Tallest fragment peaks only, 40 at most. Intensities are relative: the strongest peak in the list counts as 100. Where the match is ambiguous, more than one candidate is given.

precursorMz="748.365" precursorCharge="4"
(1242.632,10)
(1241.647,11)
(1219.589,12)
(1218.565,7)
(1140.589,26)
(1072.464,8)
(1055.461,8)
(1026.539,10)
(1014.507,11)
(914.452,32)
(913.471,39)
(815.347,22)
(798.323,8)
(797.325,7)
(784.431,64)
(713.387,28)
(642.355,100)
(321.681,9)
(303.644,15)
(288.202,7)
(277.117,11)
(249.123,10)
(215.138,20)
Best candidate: ITDANGNEVTGVSVDNYTNLEAAPQEIR
Conf.: 0.90
Modifications: none
Molecular formula: C125H200N36O49
Calculated monoisotopic mass: 2989.4265 Da
Matched intensity: 74%
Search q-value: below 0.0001
Observed mass: 2989.431 Da
Order not shown by the fragments: I1-T2, D3-E8, V9-Y17, P24-E26, I27-R28
Peaks accounted for: 642.355 is y5+, 784.431 is y7+, 913.471 is y8+, 713.387 is y6+, 1140.589 is y10+, 815.347 is b8+, 215.138 is b2+, 1241.647 is y11+, 1026.539 is y9+, 321.681 is y5++, 798.323 is b8-NH3+, 1055.461 is b11-NH3+, 288.202 is y2+

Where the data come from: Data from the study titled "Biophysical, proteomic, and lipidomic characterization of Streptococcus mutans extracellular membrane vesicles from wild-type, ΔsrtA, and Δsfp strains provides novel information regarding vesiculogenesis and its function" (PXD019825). The sample was prepared from Streptococcus mutans serotype C. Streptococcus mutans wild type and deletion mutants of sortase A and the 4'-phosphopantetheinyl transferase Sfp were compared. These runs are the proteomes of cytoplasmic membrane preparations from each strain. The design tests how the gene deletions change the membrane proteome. Sample conditions: material: cytoplasmic membrane; medium: Terleckyj defined medium; genotype: srtA deletion. Proteins were subjected to digestion with trypsin. The instrument was Q Exactive HF.